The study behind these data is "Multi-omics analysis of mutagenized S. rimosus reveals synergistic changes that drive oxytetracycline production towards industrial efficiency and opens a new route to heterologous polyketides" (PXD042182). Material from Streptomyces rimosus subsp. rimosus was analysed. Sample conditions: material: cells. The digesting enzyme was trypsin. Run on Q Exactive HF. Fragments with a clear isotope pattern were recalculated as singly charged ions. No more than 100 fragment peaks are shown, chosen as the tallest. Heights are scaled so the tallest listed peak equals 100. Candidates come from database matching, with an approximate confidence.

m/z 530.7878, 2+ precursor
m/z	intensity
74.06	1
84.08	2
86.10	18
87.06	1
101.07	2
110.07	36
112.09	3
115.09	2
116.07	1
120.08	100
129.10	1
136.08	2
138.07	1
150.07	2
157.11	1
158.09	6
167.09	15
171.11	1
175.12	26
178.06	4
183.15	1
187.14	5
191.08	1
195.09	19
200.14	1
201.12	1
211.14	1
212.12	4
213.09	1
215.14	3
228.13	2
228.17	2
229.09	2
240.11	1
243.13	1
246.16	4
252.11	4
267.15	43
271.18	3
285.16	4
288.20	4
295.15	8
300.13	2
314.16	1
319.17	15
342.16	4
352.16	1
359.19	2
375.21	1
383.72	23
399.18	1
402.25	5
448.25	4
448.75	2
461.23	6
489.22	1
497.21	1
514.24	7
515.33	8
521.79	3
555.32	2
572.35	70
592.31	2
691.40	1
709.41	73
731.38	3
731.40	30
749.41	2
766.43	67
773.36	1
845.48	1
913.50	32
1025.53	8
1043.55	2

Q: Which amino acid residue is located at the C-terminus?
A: It is arginine (R).

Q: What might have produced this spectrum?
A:
#1 FFGHGLNIR [near certain, 99%]

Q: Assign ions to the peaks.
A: {"immonium F": 120.08, "y6": 709.41, "y5": 572.35, "y7": 766.43, "a2": 267.15, "immonium H": 110.07, "y8": 913.50, "y1": 175.12, "y7²⁺": 383.72, "int. GH": 195.09, "immonium L/I": 86.10, "int. GH-CO": 167.09, "y4": 515.33, "b2": 295.15, "a4": 461.23, "y1-NH3": 158.09, "y3": 402.25, "y2": 288.20, "int. GHG": 252.11, "int. GLN": 285.16, "int. FGH": 342.16, "precursor-H2O²⁺": 521.79, "y2-NH3": 271.18, "immonium R-NH3": 112.09, "y7-NH3": 749.41, "int. LN": 228.13, "y8-NH3²⁺": 448.75, "int. FGHG": 399.18, "b3": 352.16, "y7-NH3²⁺": 375.21, "b4": 489.22, "immonium N": 87.06, "y1-H2O": 157.11, "int. GL": 171.11, "int. LN-CO": 200.14}